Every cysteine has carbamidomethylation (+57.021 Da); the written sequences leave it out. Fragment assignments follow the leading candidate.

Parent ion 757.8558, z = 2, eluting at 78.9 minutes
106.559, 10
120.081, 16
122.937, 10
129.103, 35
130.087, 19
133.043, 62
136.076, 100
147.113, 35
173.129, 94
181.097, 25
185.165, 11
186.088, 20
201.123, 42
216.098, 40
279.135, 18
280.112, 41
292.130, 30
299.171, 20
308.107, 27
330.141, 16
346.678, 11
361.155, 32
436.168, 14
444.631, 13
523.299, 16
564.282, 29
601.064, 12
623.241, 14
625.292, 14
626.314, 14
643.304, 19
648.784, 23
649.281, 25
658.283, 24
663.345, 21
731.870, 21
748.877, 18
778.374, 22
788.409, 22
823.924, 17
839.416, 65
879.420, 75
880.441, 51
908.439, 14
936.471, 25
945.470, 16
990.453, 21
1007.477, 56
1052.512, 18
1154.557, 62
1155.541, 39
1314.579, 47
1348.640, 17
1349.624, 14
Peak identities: 147.113 (y1) | 564.282 (y5) | 663.345 (y6) | 778.374 (y7) | 879.420 (y8) | 1007.477 (y9) | 1154.557 (y10) | 1314.579 (y11) | 201.123 (b2) | 361.155 (b3) | 129.103 (y1-H2O) | 130.087 (y1-NH3) | 990.453 (y9-NH3) | 648.784 (y11-H2O++) | 649.281 (y11-NH3++) | 173.129 (a2) | 436.168 (internal-CFQ) | 120.081 (imm(F)) | 133.043 (imm(C(cam)))
Peptide call: TVCFQTDVSCGIK (high, 99%)
Modified residues: only the fixed ones; Molecular formula: C63H103N17O22S2; Monoisotopic mass: 1513.6905 Da; Backbone bonds with an ion: 8 of 12; Source protein: FKBP12-associated protein 1 (FAP1, P53971); Taxon: Saccharomyces cerevisiae; Measured neutral mass: 1513.697 Da; Residues whose order the peaks leave open: T1-V2, S9-I12

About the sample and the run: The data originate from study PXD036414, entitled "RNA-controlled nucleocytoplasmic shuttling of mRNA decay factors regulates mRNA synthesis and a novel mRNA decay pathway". Sample: Saccharomyces cerevisiae. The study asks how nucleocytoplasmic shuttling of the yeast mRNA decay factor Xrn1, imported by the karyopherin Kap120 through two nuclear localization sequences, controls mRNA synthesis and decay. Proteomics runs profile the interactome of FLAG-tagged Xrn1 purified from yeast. Conditions of this sample: treatment: anti-FLAG pull-down (bait Xrn1-FLAG); extract: SDS-PAGE in-gel tryptic digest. The protease used was trypsin. Data were collected with HCD fragmentation on Q Exactive.